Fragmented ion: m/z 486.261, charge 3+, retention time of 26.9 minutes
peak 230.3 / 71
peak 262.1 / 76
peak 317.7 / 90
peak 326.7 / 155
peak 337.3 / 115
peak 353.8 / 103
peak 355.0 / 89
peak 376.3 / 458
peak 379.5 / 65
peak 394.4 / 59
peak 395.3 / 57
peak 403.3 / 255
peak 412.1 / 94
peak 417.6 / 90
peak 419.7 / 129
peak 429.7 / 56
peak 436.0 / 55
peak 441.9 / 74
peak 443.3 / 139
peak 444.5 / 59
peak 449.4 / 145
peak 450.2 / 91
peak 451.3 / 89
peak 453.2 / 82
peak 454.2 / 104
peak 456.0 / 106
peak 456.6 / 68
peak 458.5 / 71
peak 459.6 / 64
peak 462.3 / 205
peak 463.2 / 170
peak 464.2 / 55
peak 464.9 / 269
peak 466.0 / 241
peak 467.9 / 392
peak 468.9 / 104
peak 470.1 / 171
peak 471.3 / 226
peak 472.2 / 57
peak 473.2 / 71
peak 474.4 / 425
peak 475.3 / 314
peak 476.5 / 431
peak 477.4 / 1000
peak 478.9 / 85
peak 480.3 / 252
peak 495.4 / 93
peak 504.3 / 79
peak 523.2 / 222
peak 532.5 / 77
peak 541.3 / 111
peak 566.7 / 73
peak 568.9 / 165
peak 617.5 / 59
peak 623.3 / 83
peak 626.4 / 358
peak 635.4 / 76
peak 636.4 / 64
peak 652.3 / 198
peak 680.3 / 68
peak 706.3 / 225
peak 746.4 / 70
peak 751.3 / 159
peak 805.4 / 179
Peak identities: y1 = 376.3, b8 2+ = 467.9, b7 2+ = 403.3, p-H2O 3+ = 480.3, b6 = 706.3, y2 = 523.2, y3 = 652.3, b7 = 805.4, y4 = 751.3, y3 2+ = 326.7, b4-H2O = 454.2, b6 2+ = 353.8, y2 2+ = 262.1
Matches:
1) RSDLYAVEM(ox)K(tmt), 99%
Monoisotopic mass: 1455.7595 Da | Intensity explained: 28% | Bond coverage: 4 of 9 | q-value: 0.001 | Taxon: Homo sapiens

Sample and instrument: Species sampled: Homo sapiens. Recorded for this sample: run type: fraction series; strain: Jurkat; material: cells; health: T-cell acute lymphoblastic leukemia cell line; time: 4 hours; tmt channels: vehicle (DMSO) x3, ALV1 1 µM, ALV2 1 µM; fraction: 5. The proteins had been digested by trypsin. The spectra come from Orbitrap Fusion Lumos, and fragmentation was by CID. Fragment tolerance: 0.5 m/z.